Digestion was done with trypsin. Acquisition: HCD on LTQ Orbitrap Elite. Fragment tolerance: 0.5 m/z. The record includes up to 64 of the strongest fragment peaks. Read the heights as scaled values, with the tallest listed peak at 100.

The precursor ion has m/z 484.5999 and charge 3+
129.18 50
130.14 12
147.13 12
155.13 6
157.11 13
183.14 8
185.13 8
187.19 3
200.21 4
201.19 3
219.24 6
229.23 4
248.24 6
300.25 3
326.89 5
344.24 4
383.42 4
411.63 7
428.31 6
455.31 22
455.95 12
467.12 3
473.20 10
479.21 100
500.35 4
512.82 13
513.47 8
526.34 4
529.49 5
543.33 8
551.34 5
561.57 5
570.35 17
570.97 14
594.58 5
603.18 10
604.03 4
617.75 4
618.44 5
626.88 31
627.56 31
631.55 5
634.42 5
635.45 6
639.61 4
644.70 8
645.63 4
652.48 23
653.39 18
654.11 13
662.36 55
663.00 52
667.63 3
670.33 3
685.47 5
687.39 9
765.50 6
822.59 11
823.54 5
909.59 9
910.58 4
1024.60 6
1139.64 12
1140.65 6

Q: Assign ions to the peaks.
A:
y1 +K	147.13
y2 +T	248.24
y4 +RF	551.34
y5 +T	652.48
y5++	326.89
y6 +L	765.50
y6++	383.42
y7 +G	822.59
y8 +S	909.59
y8++	455.31
y9 +D	1024.60
y9++	512.82
y10 +D	1139.64
y10++	570.35
y11++ +L	626.88
y12++ +A	662.36
b2 +KA	200.21
b3++ +L	157.11
b4 +D	428.31
b5 +D	543.33
b7 +SG	687.39
b7++	344.24
b10++ +LTR	529.49
b11++ +F	603.18
y1-H2O	129.18
y5-H2O	634.42
y5-NH3	635.45
b2-NH3	183.14
b5-NH3	526.34
b7-NH3	670.33
y7 isotope	823.54
y8 isotope	910.58
y10 isotope	1140.65

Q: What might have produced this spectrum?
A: KALDDSGLTRFTK (prob. 0.99)

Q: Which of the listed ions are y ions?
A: y1, y2, y4, y5, y6, y7, y8, y9, y10, y11 and y12.

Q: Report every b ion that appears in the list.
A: b2, b3, b4, b5, b7, b10 and b11.